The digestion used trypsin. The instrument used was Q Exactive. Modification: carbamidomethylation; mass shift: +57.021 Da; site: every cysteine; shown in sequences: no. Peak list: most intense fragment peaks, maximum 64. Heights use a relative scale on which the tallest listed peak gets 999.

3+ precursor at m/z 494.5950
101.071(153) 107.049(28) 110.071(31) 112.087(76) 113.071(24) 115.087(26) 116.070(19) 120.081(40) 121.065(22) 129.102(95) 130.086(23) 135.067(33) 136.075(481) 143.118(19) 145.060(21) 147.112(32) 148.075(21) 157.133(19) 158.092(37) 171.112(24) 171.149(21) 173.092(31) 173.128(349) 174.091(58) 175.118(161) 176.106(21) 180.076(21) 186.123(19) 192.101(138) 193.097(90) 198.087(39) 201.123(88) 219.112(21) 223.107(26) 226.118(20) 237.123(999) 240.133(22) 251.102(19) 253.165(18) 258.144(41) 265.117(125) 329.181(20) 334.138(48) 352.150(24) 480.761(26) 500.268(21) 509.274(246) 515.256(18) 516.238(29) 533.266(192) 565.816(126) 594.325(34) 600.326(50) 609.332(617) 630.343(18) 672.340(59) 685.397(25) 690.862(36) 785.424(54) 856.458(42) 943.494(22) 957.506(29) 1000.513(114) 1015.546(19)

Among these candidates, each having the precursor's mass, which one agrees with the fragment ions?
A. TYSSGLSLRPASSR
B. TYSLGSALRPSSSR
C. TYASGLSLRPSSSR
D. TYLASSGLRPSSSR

TYSLGSALRPSSSR, option B. Matched b and y ions by option: 6 for A, 9 for B, 5 for C and 5 for D.

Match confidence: 99%
What each peak is: imm. R-NH3 = 112.087, imm. Y = 136.075, int LG-CO = 143.118, int GS = 145.060, y1-NH3 = 158.092, int LG = 171.112, int SL-CO = 173.128, y1 = 175.118, int SL = 201.123, int YS-CO = 223.107, a2 = 237.123, int SLG-H2O = 240.133, int YS = 251.102, int SLG = 258.144, b2 = 265.117, int LGSA = 329.181, b3-H2O = 334.138, b3 = 352.150, y9^2+ = 480.761, y10-H2O^2+ = 500.268, y10^2+ = 509.274, y5-H2O = 515.256, y5-NH3 = 516.238, y5 = 533.266, y11^2+ = 565.816, y12-H2O^2+ = 600.326, y12^2+ = 609.332, y6-NH3 = 672.340, y13^2+ = 690.862, y7-NH3 = 785.424, y8-NH3 = 856.458, y9-NH3 = 943.494, y10-NH3 = 1000.513